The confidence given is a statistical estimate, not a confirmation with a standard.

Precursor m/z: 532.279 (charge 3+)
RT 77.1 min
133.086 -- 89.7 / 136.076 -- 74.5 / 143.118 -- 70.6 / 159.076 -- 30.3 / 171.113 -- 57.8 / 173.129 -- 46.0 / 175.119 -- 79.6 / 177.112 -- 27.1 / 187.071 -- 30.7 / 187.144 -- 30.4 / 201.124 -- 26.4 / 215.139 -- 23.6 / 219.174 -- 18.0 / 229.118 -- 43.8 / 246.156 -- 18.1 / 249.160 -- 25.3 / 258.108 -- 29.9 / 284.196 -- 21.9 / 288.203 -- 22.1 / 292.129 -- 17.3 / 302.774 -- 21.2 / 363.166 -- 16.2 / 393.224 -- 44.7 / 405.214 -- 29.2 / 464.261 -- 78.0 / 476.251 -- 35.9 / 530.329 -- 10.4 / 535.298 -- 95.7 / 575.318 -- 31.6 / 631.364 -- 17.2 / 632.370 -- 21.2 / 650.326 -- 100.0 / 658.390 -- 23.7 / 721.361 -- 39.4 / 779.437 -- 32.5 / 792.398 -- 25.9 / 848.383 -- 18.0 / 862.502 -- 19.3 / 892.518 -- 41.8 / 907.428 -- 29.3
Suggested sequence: IYQAVLDAADAAFAR
Probability correct: 0.99
Modified residues: none; Formula: C72H111N19O22; Calculated mass: 1593.8151 Da; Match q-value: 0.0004; Measured neutral mass: 1593.815 Da; Order not shown by the fragments: I1-Q3
Fragment annotation:
650.326 y6
535.298 y5
175.119 y1
464.261 y4
136.076 imm(Y)
143.118 int AV-CO
171.113 int AV
393.224 y3
229.118 int LD
721.361 y7
476.251 b4
575.318 b5
187.071 int DA
159.076 int DA-CO
258.108 int DAA
907.428 y9
405.214 b3
201.124 int LD-CO
792.398 y8
249.160 a2
284.196 int AVL
246.156 y2
292.129 int YQ
363.166 int YQA

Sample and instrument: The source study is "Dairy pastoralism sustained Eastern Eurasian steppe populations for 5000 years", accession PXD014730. Sample conditions: organism: Homo sapiens (ancient); material: dental calculus; extract: demineralized, SP3 protein extraction. Peptides were produced with trypsin as the protease. MS used: Q Exactive.